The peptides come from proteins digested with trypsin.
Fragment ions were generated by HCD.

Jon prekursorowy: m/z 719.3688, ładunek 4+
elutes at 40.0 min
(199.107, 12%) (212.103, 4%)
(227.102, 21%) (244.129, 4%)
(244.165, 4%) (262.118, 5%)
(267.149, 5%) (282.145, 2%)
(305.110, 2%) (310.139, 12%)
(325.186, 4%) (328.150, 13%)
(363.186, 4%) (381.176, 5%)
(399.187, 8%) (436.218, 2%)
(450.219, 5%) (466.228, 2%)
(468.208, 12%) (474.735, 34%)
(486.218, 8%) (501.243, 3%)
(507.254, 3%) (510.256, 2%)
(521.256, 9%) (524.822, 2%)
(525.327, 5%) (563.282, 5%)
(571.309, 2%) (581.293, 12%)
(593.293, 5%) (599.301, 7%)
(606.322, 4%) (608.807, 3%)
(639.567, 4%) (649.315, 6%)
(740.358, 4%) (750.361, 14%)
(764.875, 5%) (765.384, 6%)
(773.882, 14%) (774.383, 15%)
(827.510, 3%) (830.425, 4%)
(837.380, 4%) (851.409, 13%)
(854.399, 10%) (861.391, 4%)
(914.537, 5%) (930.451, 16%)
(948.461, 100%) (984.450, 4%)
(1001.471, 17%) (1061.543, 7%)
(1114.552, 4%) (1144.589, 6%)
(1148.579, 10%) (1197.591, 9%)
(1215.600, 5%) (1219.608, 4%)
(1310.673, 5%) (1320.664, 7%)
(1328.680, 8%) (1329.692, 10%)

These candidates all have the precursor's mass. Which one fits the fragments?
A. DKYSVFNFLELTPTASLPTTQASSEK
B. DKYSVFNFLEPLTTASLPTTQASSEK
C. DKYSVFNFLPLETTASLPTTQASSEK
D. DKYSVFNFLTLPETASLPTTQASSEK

DKYSVFNFLTLPETASLPTTQASSEK, candidate D. Matching the b and y ions to the spectrum gives 19 for A, 19 for B, 19 for C and 23 for D.

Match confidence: 0.99
Annotated peaks: 199.107 (int PT) | 227.102 (b2-NH3) | 244.129 (b2) | 262.118 (int FN) | 310.139 (int PET-H2O) | 328.150 (int PET) | 363.186 (y3) | 399.187 (int PETA) | 450.219 (y4) | 474.735 (y9++) | 486.218 (int PETAS) | 501.243 (b8++) | 521.256 (y5) | 593.293 (b5) | 599.301 (b10-H2O++) | 649.315 (y6) | 740.358 (b6) | 750.361 (y7) | 764.875 (y15-H2O++) | 773.882 (y15++) | 774.383 (y15++ isotope) | 830.425 (y16++) | 837.380 (b7-NH3) | 851.409 (y8) | 854.399 (b7) | 930.451 (y9-H2O) | 948.461 (y9) | 984.450 (b8-NH3) | 1001.471 (b8) | 1061.543 (y10) | 1114.552 (b9) | 1148.579 (y11) | 1197.591 (b10-H2O) | 1215.600 (b10) | 1219.608 (y12) | 1310.673 (b11-H2O) | 1320.664 (y13) | 1328.680 (b11) | 1329.692 (b11 isotope)